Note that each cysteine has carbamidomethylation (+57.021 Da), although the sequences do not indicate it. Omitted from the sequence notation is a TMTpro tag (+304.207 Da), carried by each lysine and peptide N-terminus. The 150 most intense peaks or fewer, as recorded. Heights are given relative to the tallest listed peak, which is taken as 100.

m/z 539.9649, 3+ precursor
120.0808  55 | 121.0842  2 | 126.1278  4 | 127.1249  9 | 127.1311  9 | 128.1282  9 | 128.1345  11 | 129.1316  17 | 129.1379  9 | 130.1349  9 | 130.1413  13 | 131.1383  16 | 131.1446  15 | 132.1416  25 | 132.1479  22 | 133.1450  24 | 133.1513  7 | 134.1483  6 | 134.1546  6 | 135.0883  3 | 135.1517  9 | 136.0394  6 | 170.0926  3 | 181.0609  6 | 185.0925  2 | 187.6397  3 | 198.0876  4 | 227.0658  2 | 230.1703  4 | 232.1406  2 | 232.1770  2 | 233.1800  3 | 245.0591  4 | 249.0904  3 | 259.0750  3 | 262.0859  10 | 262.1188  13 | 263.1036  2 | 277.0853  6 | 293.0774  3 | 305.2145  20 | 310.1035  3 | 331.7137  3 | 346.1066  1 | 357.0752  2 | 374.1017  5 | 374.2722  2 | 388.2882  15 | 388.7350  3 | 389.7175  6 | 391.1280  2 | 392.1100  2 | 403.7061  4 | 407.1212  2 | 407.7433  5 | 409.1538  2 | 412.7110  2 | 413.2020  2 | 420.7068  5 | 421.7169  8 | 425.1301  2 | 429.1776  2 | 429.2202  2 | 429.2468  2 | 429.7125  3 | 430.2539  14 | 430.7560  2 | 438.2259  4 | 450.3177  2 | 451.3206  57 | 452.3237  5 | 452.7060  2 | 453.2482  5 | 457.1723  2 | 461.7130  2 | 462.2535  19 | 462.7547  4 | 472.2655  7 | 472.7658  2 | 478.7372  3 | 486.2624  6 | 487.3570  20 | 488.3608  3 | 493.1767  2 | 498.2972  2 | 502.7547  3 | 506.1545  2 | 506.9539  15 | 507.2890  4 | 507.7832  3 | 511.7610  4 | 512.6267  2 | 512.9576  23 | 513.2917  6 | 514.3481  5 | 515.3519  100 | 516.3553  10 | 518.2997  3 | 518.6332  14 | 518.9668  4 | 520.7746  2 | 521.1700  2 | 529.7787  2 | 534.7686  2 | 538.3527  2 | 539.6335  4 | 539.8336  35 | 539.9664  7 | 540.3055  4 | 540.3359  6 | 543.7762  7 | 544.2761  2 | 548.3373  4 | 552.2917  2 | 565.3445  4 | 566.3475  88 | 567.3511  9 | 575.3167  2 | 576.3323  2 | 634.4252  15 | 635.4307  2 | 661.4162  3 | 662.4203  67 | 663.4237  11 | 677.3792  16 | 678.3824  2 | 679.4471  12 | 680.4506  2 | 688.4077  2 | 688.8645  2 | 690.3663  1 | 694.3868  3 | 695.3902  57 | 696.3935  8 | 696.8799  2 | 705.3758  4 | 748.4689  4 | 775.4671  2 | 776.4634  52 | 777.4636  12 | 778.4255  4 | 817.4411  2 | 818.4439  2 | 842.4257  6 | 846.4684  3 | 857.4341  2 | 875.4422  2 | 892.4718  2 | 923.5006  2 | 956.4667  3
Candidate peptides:
  PLFNM[+15.9949]EDK (0.99)
Modified residues: oxidation on M5
Calculated monoisotopic mass: 1616.8729 Da
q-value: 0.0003
From protein: Bleomycin hydrolase (Blmh, Q8R016)
Residues: 260-267
Organism: Mus musculus
Observed mass: 1616.873 Da
Fragment annotation: 451.3206 = y1, 566.3475 = y2, 695.3902 = y3, 842.4257 = y4, 421.7169 = y4^2, 956.4667 = y5, 478.7372 = y5^2, 515.3519 = b2, 662.4203 = b3, 776.4634 = b4, 923.5006 = b5, 548.3373 = y2-H2O, 677.3792 = y3-H2O, 778.4255 = y4-CH4SO, 389.7175 = y4-CH4SO^2, 412.7110 = y4-H2O^2, 413.2020 = y4-NH3^2, 892.4718 = y5-CH4SO, 374.2722 = a1, 487.3570 = a2, 634.4252 = a3, 748.4689 = a4, 518.6332 = prec-CH4SO^3, 539.9664 = prec^3, 249.0904 = M[+15.9949]E-CO internal, 259.0750 = M[+15.9949]E-H2O internal, 262.0859 = NM[+15.9949] internal, 262.1188 = FN internal, 277.0853 = M[+15.9949]E internal, 374.1017 = M[+15.9949]ED-H2O internal, 391.1280 = NM[+15.9949]E internal, 392.1100 = M[+15.9949]ED internal, 409.1538 = FNM[+15.9949] internal, 506.1545 = NM[+15.9949]ED internal, 120.0808 = imm(F), 305.2145 = tag ion, 126.1278 = tag reporter, 127.1249 = tag reporter, 127.1311 = tag reporter, 128.1282 = tag reporter, 128.1345 = tag reporter, 129.1316 = tag reporter, 129.1379 = tag reporter, 130.1349 = tag reporter, 130.1413 = tag reporter, 131.1383 = tag reporter, 131.1446 = tag reporter, 132.1416 = tag reporter, 132.1479 = tag reporter, 133.1450 = tag reporter, 133.1513 = tag reporter, 134.1483 = tag reporter, 134.1546 = tag reporter, 135.1517 = tag reporter, 121.0842 = imm(F) iso1, 452.3237 = y1 iso1, 488.3608 = a2 iso1, 516.3553 = b2 iso1, 518.9668 = prec-CH4SO^3 iso1, 540.3055 = prec^3 iso1, 567.3511 = y2 iso1, 635.4307 = a3 iso1, 663.4237 = b3 iso1, 678.3824 = y3-H2O iso1, 696.3935 = y3 iso1, 777.4636 = b4 iso1

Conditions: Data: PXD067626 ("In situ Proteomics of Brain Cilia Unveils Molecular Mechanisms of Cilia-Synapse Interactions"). Sample origin: Mus musculus. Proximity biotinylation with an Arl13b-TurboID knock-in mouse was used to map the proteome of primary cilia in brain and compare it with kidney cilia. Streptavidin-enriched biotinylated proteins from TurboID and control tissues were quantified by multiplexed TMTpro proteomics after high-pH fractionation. Recorded for this sample: extract: streptavidin-enriched biotinylated proteins; fraction: fraction 7. Proteins were digested with trypsin. Tandem mass spectra were obtained by HCD.